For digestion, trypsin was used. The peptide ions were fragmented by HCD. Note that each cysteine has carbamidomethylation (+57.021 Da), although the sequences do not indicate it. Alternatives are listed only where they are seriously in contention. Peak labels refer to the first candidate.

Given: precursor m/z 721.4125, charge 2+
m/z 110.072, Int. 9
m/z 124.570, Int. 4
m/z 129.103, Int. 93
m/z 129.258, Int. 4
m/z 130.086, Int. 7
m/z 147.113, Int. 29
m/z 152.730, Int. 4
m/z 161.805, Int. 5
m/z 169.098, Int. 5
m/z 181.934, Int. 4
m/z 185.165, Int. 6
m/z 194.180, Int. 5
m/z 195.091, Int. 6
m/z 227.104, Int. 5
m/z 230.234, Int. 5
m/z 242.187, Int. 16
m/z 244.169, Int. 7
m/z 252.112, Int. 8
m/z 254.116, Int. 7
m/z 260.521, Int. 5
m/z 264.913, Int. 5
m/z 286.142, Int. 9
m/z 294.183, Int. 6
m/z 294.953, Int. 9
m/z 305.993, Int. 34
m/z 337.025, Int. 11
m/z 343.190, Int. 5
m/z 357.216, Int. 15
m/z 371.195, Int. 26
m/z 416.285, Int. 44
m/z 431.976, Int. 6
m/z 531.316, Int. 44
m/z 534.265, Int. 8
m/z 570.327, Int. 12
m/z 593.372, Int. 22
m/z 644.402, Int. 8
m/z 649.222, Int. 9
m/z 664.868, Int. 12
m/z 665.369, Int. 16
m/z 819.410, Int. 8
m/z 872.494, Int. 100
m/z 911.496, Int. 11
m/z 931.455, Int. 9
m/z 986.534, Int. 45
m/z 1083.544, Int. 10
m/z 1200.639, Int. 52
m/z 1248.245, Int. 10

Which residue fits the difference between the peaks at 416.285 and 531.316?
Measured gap 115.031 versus residue mass 115.027: a match to asparagine (N) with deamidation.

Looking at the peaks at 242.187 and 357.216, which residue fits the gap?
A difference of 115.029 is observed; it matches aspartate (D), residue mass 115.027.

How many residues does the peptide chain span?
Length: 13 residues.

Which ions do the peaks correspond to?
147.11 [y1 +K]; 416.29 [y4 +GIV]; 531.32 [y5 +N[Deamidated]]; 644.40 [y6 +I]; 872.49 [y8 +PM]; 986.53 [y9 +N]; 1200.64 [y11 +DV]; 664.87 [y12^2+ +K]; 242.19 [b2 +IK]; 357.22 [b3 +D]; 570.33 [b5 +VN]; 911.50 [b8 +PMI]; 1083.54 [b10 +N[Deamidated]G]; 129.10 [y1-18]; 130.09 [y1-17]; 286.14 [int(IN[Deamidated]G)]; 665.37 [y12^2+ iso1]

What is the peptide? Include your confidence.
IKDVNPMIN[Deamidated]GIVK - secure, 99%

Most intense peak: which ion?
The peak at m/z 872.494 is assigned to y8, which represents the last 8 residues (PMINGIVK), charge 1+.

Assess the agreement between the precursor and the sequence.
The theoretical m/z is 721.4078, which gives an error of +6.5 ppm.

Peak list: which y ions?
y1, y4, y5, y6, y8, y9, y11 and y12.

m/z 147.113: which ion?
Ion: y1. m/z: 147.113. Corresponds to the last residue (K), charge 1+.